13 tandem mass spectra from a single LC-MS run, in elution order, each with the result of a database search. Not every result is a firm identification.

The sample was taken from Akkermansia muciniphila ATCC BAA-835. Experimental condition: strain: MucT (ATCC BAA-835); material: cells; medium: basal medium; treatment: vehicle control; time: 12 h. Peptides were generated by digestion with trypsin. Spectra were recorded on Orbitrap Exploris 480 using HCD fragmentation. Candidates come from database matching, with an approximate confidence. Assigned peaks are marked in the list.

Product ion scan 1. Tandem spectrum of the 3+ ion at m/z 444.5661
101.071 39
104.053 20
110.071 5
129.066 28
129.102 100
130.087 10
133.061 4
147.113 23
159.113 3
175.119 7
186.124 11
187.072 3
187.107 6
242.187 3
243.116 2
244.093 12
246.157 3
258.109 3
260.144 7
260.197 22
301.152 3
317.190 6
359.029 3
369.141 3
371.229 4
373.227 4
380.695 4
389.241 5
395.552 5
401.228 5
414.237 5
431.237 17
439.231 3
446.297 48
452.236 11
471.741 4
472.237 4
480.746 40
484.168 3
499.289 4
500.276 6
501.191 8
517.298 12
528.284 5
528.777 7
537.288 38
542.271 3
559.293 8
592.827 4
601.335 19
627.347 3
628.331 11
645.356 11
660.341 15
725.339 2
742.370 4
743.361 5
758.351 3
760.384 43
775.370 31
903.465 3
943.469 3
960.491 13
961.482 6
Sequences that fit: none found
Neutral mass: 1330.676 Da

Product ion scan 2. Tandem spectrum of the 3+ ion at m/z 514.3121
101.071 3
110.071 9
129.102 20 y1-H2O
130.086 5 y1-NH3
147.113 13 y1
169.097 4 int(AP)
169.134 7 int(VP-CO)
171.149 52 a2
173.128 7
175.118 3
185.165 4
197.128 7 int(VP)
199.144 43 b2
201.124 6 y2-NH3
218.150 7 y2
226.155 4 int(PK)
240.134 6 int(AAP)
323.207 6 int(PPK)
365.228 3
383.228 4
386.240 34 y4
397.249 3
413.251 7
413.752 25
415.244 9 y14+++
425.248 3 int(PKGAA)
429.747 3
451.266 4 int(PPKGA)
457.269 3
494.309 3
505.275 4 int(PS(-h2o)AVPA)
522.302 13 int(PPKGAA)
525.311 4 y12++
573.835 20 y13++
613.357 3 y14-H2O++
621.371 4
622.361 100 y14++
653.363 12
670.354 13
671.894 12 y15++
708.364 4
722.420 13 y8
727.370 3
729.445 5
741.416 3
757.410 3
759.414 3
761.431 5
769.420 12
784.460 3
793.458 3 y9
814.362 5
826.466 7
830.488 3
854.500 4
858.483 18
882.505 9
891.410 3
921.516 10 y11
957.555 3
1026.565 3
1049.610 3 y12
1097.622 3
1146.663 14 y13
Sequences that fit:
1. VVVPPKGAAPS(-h2o)AVPAAK [85%]
2. another sequence or form [15%]
Elemental formula: C72H121N19O18
Matched intensity: 68%
Protein's organism: Akkermansia muciniphila
Neutral mass: 1539.914 Da
Residues whose order the peaks leave open: G7-A8, P10-V13, P14-A15

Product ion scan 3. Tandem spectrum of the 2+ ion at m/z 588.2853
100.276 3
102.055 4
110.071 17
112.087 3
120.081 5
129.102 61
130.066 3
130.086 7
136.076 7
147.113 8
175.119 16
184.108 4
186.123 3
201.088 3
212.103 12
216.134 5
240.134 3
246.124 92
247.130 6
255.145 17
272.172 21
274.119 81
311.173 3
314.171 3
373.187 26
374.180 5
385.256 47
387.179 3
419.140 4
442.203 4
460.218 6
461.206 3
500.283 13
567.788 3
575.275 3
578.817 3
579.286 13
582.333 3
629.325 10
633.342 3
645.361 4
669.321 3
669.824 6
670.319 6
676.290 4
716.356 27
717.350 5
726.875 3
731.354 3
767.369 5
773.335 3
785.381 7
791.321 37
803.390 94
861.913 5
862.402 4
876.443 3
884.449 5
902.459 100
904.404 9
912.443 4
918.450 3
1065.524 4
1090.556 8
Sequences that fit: unidentified
Neutral mass: 1174.556 Da

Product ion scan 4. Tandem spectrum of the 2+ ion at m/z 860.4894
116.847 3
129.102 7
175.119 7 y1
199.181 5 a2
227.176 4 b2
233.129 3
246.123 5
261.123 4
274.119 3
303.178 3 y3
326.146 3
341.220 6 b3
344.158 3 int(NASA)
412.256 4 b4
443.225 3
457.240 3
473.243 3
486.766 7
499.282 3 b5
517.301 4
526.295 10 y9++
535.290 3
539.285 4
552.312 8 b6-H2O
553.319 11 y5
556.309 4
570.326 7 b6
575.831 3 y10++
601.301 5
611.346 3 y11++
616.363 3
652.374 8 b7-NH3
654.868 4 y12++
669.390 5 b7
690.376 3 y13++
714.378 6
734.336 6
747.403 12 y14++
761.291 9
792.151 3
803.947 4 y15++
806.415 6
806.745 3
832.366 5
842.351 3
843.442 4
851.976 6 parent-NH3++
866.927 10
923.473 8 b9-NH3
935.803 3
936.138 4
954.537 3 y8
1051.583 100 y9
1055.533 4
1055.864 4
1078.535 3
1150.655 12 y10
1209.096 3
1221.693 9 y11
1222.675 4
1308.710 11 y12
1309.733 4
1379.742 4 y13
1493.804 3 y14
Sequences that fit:
1. LLNASAVPC(pam)KVHLGAR [70%]
2. another sequence or form [30%]
Neutral mass: 1718.964 Da

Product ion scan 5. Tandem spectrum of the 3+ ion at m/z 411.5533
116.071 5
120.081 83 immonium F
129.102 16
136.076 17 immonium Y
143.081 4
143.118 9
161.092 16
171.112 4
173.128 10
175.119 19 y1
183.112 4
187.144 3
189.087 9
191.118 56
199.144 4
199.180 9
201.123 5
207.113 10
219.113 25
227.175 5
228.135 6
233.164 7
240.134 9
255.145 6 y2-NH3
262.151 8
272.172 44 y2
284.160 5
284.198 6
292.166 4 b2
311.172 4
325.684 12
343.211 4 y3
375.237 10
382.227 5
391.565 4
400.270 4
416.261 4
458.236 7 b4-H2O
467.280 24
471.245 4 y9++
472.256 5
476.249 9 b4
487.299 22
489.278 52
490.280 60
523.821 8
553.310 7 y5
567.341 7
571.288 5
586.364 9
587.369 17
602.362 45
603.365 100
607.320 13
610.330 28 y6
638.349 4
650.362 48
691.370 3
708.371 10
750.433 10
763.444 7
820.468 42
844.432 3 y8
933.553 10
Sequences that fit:
1. KYPSFGN(-nh3)LAPR [70%]
2. another sequence or form [30%]
Neutral mass: 1231.638 Da

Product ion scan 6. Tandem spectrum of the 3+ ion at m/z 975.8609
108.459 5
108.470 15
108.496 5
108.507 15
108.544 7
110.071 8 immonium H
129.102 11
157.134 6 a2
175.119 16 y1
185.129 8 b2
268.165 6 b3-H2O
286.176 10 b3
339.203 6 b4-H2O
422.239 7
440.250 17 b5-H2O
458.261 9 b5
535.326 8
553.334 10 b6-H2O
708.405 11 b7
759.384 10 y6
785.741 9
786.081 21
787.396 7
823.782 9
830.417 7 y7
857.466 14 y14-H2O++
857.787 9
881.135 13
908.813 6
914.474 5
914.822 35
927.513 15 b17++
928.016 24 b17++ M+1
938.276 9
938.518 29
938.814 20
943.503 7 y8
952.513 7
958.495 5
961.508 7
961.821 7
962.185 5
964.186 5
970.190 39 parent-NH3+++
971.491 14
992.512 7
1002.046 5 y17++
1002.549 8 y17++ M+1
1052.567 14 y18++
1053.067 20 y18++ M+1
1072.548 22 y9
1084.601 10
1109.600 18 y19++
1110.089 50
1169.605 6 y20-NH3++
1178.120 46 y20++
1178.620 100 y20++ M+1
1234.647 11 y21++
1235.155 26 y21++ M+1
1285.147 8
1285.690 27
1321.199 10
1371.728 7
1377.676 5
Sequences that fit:
1. LATATIHNTTAVKRLFDEIAPLC(pam)AER [35%]
2. another sequence or form [65%]
Neutral mass: 2924.561 Da

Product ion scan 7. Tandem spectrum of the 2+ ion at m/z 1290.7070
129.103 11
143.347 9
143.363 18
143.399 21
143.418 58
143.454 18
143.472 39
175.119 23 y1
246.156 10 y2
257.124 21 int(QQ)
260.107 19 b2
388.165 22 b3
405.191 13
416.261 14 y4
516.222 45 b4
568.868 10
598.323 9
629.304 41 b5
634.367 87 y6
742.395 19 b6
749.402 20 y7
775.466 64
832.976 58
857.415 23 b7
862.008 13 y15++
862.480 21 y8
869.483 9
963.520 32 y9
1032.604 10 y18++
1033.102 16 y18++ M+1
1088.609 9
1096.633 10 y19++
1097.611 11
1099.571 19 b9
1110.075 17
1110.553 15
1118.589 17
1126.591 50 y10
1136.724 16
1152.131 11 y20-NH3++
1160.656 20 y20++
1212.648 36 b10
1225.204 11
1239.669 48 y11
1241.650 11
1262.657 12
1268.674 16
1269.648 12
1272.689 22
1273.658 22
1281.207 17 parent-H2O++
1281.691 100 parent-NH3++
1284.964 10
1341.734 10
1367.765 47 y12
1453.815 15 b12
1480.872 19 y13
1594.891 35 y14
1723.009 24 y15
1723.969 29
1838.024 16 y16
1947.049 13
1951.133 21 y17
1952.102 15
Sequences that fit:
1. MQQQILDKNIKLYTIDAFAVAR selected as M+1 [99%]
Elemental formula: C116H191N31O33S
Matched intensity: 61%
Protein's organism: Akkermansia muciniphila
Neutral mass: 2579.399 Da (M+1 peak)
Residues whose order the peaks leave open: M1-Q2, A17-F18, A19-V20

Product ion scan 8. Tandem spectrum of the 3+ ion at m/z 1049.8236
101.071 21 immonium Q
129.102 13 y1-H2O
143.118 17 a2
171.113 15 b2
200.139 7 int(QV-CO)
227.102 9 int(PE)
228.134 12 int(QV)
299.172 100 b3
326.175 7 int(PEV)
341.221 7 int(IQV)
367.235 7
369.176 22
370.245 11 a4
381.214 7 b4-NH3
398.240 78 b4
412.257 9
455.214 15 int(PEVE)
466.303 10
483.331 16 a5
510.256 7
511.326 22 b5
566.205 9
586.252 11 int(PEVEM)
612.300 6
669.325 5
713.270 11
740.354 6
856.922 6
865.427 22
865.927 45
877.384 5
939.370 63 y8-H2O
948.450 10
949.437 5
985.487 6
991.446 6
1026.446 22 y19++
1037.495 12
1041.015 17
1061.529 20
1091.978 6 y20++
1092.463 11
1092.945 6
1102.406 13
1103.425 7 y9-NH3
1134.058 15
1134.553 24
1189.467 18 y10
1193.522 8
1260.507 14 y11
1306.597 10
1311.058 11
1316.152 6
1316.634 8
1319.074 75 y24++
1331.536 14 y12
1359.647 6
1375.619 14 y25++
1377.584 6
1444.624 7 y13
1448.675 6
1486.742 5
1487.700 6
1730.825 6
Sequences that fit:
1. GIQVLPEVEMPGHNMALAAS(-h2o)YP(ox)EFCCNTK [40%]
2. another sequence or form [60%]
Neutral mass: 3146.449 Da

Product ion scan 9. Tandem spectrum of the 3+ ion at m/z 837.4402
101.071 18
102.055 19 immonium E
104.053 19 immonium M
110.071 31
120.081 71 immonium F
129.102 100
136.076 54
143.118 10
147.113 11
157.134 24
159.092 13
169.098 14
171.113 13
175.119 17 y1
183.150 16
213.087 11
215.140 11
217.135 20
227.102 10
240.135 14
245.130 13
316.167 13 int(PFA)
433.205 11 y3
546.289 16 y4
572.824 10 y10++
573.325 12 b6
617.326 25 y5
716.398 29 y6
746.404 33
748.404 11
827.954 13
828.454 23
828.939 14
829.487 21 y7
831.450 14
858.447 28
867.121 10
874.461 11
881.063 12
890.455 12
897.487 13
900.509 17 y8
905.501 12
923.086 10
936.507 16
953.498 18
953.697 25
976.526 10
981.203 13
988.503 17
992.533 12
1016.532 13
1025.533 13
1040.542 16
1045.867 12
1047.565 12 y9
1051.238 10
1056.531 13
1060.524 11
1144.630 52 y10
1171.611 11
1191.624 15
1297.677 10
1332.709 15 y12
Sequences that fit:
1. TTGTLVSMETGVSTPFALVALEER selected as M+1 [90%]
Elemental formula: C109H181N27O38S
Matched intensity: 30%
Protein's organism: Akkermansia muciniphila
Neutral mass: 2509.299 Da (M+1 peak)
Residues whose order the peaks leave open: T1-V6, S7-V12, S13-T14

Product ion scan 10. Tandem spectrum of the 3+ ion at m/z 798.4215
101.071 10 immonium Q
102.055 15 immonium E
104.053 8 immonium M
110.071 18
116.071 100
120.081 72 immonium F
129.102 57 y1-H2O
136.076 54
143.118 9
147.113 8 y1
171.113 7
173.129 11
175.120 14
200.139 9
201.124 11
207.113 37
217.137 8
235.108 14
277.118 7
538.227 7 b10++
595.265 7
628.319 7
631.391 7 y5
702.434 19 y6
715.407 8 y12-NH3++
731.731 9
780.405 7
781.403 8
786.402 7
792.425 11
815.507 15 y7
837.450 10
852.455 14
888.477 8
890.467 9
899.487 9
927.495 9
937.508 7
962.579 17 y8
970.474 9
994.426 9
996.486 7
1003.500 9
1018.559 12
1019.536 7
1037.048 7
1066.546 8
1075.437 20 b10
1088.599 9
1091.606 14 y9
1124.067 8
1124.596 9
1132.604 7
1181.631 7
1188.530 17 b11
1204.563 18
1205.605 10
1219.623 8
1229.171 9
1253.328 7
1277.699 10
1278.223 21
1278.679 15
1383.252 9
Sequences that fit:
1. DRAGMNVSDEILEFLASRIQK selected as M+1 [90%]
Elemental formula: C102H170N30O34S
Matched intensity: 31%
Protein's organism: Akkermansia muciniphila
Neutral mass: 2392.243 Da (M+1 peak)
Residues whose order the peaks leave open: D1-E10, S17-Q20

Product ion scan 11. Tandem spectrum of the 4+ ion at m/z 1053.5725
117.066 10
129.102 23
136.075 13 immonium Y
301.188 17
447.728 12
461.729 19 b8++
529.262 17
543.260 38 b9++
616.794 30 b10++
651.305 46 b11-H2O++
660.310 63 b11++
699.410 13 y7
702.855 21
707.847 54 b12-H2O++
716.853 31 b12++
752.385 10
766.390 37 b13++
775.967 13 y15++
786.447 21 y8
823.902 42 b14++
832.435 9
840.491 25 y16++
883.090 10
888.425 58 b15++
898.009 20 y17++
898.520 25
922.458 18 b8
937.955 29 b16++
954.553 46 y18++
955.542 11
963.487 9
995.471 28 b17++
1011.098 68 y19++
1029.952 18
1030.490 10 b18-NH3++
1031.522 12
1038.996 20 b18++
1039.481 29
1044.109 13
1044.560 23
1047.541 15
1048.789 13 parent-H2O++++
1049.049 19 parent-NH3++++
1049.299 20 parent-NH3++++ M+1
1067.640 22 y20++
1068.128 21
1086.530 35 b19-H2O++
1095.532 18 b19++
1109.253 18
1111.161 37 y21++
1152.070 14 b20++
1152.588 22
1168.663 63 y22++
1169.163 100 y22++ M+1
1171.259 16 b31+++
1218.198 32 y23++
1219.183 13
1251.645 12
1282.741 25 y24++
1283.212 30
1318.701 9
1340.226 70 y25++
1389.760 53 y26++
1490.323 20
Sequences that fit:
1. SEQVQRGHYFSIVDEVDSILIDEARTPLIISGPAVVTR selected as M+1 [90%]
Elemental formula: C186H301N51O60
Matched intensity: 75%
Protein's organism: Akkermansia muciniphila
Neutral mass: 4210.261 Da (M+1 peak)
Residues whose order the peaks leave open: S1-H8, A24-I30, G32-R38

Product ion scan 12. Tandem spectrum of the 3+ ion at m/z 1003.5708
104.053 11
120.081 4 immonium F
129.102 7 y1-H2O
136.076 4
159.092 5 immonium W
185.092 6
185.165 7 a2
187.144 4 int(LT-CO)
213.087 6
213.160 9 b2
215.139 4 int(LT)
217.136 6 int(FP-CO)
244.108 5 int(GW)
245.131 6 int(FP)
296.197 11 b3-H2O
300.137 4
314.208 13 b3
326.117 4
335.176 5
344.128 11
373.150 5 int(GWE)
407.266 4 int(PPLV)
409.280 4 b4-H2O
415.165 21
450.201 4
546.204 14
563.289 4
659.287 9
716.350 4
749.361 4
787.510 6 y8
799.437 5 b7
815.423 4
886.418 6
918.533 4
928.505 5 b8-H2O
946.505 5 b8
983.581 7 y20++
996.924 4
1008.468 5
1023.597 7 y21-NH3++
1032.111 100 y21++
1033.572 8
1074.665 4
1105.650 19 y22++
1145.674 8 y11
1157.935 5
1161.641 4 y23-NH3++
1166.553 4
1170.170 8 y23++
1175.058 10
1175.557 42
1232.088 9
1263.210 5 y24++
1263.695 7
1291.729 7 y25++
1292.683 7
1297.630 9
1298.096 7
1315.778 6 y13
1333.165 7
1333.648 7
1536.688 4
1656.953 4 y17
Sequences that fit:
1. VLTLGWEFPPLVNGGLGIAC(pam)LGLSKALAK [40%]
2. another sequence or form [60%]
Neutral mass: 3007.691 Da

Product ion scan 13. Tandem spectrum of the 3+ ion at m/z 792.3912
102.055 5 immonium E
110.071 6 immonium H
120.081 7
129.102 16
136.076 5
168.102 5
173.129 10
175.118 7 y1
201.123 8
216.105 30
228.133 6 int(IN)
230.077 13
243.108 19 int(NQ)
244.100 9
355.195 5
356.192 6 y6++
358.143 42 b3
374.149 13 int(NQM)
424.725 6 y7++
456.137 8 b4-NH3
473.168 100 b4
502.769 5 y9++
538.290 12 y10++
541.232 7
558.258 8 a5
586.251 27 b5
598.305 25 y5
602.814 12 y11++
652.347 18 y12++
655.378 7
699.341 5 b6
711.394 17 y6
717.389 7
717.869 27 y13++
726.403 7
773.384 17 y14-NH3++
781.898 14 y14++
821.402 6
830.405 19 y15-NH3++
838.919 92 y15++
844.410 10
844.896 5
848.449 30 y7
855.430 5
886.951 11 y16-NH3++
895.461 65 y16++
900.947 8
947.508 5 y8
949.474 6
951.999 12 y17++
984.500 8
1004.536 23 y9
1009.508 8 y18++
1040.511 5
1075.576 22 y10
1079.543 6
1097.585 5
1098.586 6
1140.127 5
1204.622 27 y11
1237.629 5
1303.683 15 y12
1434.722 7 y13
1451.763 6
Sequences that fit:
1. M(ox)IN(-nh3)DLINQMVEAGVHLGHQTR [60%]
2. another sequence or form [40%]
Neutral mass: 2374.152 Da